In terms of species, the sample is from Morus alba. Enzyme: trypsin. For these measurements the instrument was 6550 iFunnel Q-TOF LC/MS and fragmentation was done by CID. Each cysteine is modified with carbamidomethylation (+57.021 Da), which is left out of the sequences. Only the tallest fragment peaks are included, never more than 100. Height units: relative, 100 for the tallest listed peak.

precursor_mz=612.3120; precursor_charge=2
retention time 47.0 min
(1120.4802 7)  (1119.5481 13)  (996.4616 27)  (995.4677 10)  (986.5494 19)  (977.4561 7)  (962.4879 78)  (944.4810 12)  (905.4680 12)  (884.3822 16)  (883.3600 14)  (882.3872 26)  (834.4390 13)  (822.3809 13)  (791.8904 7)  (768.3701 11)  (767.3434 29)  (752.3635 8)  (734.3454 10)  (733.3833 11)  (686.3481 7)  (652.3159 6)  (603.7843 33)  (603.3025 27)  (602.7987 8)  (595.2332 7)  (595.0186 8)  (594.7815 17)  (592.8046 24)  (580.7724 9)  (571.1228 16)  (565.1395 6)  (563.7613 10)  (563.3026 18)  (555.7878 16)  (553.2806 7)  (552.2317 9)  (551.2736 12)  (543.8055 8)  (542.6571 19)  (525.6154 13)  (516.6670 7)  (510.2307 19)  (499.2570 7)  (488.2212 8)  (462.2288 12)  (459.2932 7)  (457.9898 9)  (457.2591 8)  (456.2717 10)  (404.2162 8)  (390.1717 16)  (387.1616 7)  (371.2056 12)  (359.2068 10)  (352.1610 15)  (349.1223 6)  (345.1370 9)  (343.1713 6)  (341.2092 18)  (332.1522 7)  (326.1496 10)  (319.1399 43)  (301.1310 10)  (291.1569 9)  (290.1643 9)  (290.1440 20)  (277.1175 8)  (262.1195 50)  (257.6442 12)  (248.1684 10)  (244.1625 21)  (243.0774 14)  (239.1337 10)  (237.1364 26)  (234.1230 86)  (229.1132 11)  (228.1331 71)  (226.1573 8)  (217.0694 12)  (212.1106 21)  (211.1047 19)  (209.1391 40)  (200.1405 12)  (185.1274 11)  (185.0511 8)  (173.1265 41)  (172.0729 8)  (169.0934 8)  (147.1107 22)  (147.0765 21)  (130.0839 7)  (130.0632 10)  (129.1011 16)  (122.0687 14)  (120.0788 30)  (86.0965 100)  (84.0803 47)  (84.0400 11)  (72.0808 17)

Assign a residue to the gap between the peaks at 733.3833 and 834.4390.
The peaks are 101.0557 apart, matching threonine (T) with residue mass 101.0477.

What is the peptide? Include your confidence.
NFGATEFVNPK (0.90)

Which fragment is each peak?
72.0808,imm. V
84.0803,imm. K-NH3
120.0788,imm. F
129.1011,y(1)-H2O
130.0839,y(1)-NH3
147.1107,y(1)
234.1230,a(2)
244.1625,y(2)
262.1195,b(2)
301.1310,b(3)-H2O
319.1399,b(3)
390.1717,b(4)
603.3025,prec-H2O²⁺
603.7843,prec-NH3²⁺
733.3833,y(6)
767.3434,b(7)
834.4390,y(7)
905.4680,y(8)
944.4810,y(9)-H2O
962.4879,y(9)